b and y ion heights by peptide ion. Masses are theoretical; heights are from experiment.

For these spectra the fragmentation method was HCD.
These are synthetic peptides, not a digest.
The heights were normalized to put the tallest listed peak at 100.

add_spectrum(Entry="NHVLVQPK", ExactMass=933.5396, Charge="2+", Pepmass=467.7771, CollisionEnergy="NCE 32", msms=[(147.113, 18, "y1"), (244.166, 100, "y2"), (252.109, 79, "b2"), (351.178, 40, "b3"), (372.224, 6, "y3"), (410.756, 17, "y7(2+)"), (464.262, 28, "b4"), (471.293, 5, "y4"), (563.330, 30, "b5"), (584.377, 28, "y5"), (683.445, 28, "y6"), (691.389, 13, "b6")])

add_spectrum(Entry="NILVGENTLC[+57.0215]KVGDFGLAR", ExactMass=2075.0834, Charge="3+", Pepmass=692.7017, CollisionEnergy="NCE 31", msms=[(175.119, 12, "y1"), (228.134, 83, "b2"), (246.156, 6, "y2"), (341.218, 52, "b3"), (440.287, 6, "b4"), (481.775, 1, "y9(2+)"), (497.308, 1, "b5"), (561.790, 5, "y10(2+)"), (563.330, 41, "y5"), (618.332, 6, "y11(2+)"), (626.351, 1, "b6"), (668.856, 6, "y12(2+)"), (671.363, 1, "b12(2+)"), (678.357, 8, "y6"), (725.877, 15, "y13(2+)"), (735.378, 43, "y7"), (790.398, 9, "y14(2+)"), (818.909, 94, "y15(2+)"), (834.447, 23, "y8"), (859.433, 6, "b16(2+)"), (868.443, 84, "y16(2+)"), (915.975, 7, "b17(2+)"), (924.985, 100, "y17(2+)"), (962.542, 15, "y9"), (1122.572, 19, "y10"), (1235.656, 7, "y11"), (1336.704, 2, "y12"), (1450.747, 1, "y13")])

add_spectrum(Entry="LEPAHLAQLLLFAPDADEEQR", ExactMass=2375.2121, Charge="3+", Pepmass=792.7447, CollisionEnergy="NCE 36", msms=[(175.119, 52, "y1"), (243.134, 13, "b2"), (303.178, 27, "y2"), (430.735, 11, "b8(2+)"), (432.220, 10, "y3"), (480.207, 41, "y8(2+)"), (487.277, 8, "b9(2+)"), (543.819, 10, "b10(2+)"), (561.263, 34, "y4"), (732.404, 10, "b7"), (747.327, 62, "y6"), (860.462, 42, "b8"), (862.354, 58, "y7"), (959.406, 100, "y8"), (973.547, 64, "b9"), (1086.631, 41, "b10"), (1199.715, 11, "b11")])

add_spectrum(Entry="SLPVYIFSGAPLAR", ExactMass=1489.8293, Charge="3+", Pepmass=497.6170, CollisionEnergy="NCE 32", msms=[(175.119, 19, "y1"), (201.123, 100, "b2"), (228.650, 96, "y4(2+)"), (246.156, 12, "y2"), (264.169, 3, "y5(2+)"), (359.240, 22, "y3"), (456.293, 88, "y4"), (527.330, 7, "y5"), (645.864, 6, "y12(2+)"), (671.383, 15, "y7"), (818.452, 67, "y8"), (931.536, 30, "y9"), (1094.599, 45, "y10"), (1193.668, 5, "y11")])

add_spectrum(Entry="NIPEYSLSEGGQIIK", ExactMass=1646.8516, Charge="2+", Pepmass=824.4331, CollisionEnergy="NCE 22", msms=[(147.113, 1, "y1"), (228.134, 7, "b2"), (260.197, 1, "y2"), (325.187, 1, "b3"), (373.281, 1, "y3"), (454.230, 1, "b4"), (558.361, 1, "y5"), (597.822, 1, "y11(2+)"), (615.382, 2, "y6"), (617.293, 1, "b5"), (704.325, 1, "b6"), (710.870, 100, "y13(2+)"), (744.425, 1, "y7"), (767.412, 1, "y14(2+)"), (817.409, 1, "b7"), (831.457, 3, "y8"), (904.441, 1, "b8"), (944.541, 2, "y9"), (1031.573, 3, "y10"), (1033.484, 1, "b9"), (1194.636, 2, "y11"), (1275.585, 1, "b12"), (1323.679, 1, "y12"), (1388.669, 1, "b13"), (1420.732, 13, "y13")])